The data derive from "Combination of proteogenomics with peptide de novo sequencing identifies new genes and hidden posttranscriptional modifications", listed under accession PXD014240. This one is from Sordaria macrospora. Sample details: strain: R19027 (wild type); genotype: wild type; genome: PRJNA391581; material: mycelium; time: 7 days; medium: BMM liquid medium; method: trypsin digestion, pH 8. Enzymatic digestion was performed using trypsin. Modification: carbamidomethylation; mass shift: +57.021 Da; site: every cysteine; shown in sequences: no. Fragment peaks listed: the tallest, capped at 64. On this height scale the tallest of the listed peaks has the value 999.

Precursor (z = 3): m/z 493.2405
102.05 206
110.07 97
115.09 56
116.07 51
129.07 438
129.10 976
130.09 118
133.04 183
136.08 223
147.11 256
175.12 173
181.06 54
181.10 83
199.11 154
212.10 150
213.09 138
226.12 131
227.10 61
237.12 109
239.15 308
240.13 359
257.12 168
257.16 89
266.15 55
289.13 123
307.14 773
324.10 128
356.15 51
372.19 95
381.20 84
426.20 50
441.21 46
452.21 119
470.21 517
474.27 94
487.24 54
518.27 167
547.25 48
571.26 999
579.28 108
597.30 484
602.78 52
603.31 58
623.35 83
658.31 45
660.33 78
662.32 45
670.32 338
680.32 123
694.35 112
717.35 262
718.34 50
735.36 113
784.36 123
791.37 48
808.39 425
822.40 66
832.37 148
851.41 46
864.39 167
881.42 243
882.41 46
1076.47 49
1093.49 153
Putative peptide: GAQKPDPNVTYCK
P(correct): 0.99
Also possible: -
Modifications: only the fixed ones
Elemental formula: C63H100N18O21S
Theoretical neutral mass: 1476.7031 Da
Precursor error: -2.3 ppm
Cleavages seen: 10 of 12
Protein's organism: Sordaria macrospora
Residues whose order the peaks leave open: G1-A2, P5-D6
Fragment ions: 129.07 -> b2+ | 129.10 -> y1-H2O+ | 130.09 -> y1-NH3+ | 133.04 -> immonium C(cam) | 136.08 -> immonium Y | 147.11 -> y1+ | 212.10 -> int PN | 213.09 -> int PD | 257.12 -> b3+ | 257.16 -> int QK | 289.13 -> y2-H2O+ | 307.14 -> y2+ | 324.10 -> int YC | 441.21 -> y7++ | 470.21 -> y3+ | 487.24 -> precursor-H2O+++ | 547.25 -> y9++ | 571.26 -> y4+ | 579.28 -> b6-H2O+ | 597.30 -> b6+ | 602.78 -> y10-NH3++ | 670.32 -> y5+ | 694.35 -> b7+ | 784.36 -> y6+ | 791.37 -> b8-NH3+ | 808.39 -> b8+ | 864.39 -> y7-NH3+ | 881.42 -> y7+ | 1076.47 -> y9-NH3+ | 1093.49 -> y9+